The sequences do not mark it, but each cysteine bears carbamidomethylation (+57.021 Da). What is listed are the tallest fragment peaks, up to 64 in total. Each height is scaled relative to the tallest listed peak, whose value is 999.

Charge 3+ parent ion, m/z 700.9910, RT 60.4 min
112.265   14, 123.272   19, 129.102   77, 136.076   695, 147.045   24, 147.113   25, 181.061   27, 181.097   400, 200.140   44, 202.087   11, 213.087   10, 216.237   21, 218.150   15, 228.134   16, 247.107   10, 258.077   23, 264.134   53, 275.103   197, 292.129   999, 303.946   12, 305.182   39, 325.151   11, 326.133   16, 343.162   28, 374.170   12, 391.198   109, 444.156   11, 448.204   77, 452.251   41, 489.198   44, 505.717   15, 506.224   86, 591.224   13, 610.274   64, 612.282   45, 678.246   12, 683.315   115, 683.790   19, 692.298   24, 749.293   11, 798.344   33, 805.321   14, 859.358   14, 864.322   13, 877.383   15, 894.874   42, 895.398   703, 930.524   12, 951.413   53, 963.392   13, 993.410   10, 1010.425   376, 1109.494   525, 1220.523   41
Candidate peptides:
* AKLAEQAERYDDMAACMK [about even, 60%]
Measured neutral mass: 2099.951 Da
Peak annotations: y1-H2O at 129.102 | immonium Y at 136.076 | y1 at 147.113 | b2 at 200.140 | y14^2+ at 859.358 | y15^2+ at 894.874 | y16^2+ at 951.413
Probably co-isolated: YQVDPDACFSAK (2+, m/z 700.81): y2 at 218.150 | b2 at 292.129 | y3 at 305.182 | b3 at 391.198 | y4 at 452.251 | b4 at 506.224 | y5 at 612.282 | y6 at 683.315 | y7 at 798.344 | y8 at 895.398 | y9 at 1010.425 | y10 at 1109.494

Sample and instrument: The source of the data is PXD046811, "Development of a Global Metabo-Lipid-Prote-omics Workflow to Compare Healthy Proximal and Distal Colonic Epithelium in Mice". Taxonomy: Mus musculus. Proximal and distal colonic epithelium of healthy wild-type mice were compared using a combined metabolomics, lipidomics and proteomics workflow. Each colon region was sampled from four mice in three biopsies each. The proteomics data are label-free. Digested with trypsin. These are HCD spectra acquired on Q Exactive HF-X.